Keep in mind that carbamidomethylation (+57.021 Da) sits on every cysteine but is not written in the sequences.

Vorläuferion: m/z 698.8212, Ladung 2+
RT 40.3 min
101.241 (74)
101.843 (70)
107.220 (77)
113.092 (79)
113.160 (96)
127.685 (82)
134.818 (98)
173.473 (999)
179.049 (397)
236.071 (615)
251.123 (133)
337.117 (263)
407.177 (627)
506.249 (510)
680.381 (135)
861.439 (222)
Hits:
1) MFQVIQNQATGC [99%]
PTMs: only the fixed ones
Chemical formula: C58H93N17O19S2
Calculated monoisotopic mass: 1395.6275 Da
Precursor error: +0.2 ppm
Share of listed intensity explained: 62%
Backbone bonds with an ion: 6 of 11
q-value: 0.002
Precursor neutral mass: 1395.628 Da
Peptide ends: one end was not made by the enzyme
Interpreted peaks:
179.05 y1
236.07 y2
251.12 a2
337.12 y3
407.18 b3
506.25 b4
861.44 b7

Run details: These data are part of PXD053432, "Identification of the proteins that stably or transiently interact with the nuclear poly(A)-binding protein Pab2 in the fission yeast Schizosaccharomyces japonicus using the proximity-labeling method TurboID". Organism(s): Schizosaccharomyces japonicus. The protease here was trypsin. Which instrument and fragmentation? Orbitrap Fusion and HCD.